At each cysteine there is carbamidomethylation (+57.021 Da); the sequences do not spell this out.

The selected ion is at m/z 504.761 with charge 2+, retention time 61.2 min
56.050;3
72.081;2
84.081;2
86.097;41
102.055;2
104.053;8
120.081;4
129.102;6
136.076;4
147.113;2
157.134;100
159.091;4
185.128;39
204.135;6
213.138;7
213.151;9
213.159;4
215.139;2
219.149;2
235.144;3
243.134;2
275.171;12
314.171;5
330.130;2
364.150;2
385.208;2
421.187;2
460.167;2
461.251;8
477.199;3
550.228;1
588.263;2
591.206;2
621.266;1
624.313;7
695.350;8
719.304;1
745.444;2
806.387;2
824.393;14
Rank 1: AIEAYWAGK (99%)
Formula: C48H69N11O13; Calculated mass: 1007.5076 Da; Matched intensity: 82%; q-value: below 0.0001; Precursor neutral mass: 1007.507 Da; Order not fixed by the main ion series: A1-I2
What each peak is: 84.081 = immonium K-NH3 | 86.097 = immonium L/I | 102.055 = immonium E | 129.102 = y1-H2O | 136.076 = immonium Y | 147.113 = y1 | 157.134 = a2 | 159.091 = immonium W | 185.128 = b2 | 204.135 = y2 | 215.139 = internal-IE-CO | 243.134 = internal-IE | 275.171 = y3 | 314.171 = b3 | 364.150 = internal-EAY | 385.208 = b4 | 421.187 = internal-AYW | 461.251 = y4 | 550.228 = internal-EAYW | 624.313 = y5 | 695.350 = y6 | 806.387 = y7-H2O | 824.393 = y7

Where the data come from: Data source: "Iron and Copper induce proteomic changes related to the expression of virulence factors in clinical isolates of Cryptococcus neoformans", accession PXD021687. Sample origin: Cryptococcus neoformans VNI. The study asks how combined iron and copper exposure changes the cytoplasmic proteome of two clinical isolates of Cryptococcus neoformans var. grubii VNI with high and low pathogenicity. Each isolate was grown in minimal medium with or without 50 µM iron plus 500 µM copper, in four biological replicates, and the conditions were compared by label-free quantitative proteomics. Conditions of this sample: strain: clinical isolate 2807 (VNI); material: cytoplasmic protein extract of yeast cells; medium: minimal medium. The protease used was trypsin. The instrument was Q Exactive HF.